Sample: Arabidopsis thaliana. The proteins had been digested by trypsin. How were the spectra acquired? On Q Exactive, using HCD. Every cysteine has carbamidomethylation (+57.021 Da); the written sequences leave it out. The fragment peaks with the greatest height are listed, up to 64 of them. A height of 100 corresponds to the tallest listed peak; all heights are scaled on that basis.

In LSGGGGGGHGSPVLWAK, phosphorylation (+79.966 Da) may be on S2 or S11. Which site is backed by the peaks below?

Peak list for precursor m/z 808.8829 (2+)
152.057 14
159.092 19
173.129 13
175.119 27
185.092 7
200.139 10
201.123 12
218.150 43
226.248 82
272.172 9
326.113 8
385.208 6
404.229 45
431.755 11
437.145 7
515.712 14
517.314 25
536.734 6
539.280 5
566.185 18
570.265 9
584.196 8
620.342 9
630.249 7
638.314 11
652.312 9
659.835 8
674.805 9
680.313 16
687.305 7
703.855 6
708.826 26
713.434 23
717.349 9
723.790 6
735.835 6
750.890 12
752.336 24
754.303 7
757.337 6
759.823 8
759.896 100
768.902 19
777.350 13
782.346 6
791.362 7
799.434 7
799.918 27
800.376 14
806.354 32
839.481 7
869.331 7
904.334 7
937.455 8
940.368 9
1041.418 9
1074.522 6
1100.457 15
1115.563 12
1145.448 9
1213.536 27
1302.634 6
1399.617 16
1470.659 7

S11, not S2, is consistent with b9 at 680.313, y15++ at 708.826 and y8 at 937.455. LSGGGGGGHGS[Phospho]PVLWAK, modified at S11.

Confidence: secure, 99%
Ions assigned: 159.092 = imm(W), 173.129 = a2, 200.139 = y2-H2O, 201.123 = b2, 218.150 = y2, 404.229 = y3, 517.314 = y4, 659.835 = y15-H3PO4++, 680.313 = b9, 708.826 = y15++, 713.434 = y6, 735.835 = b16++, 752.336 = y16++, 759.896 = p-H3PO4++, 800.376 = p-NH3++, 806.354 = b11-H3PO4, 839.481 = y8-H3PO4, 904.334 = b11, 937.455 = y8, 1074.522 = y9, 1100.457 = b13, 1115.563 = b14-H3PO4, 1213.536 = b14, 1399.617 = b15, 1470.659 = b16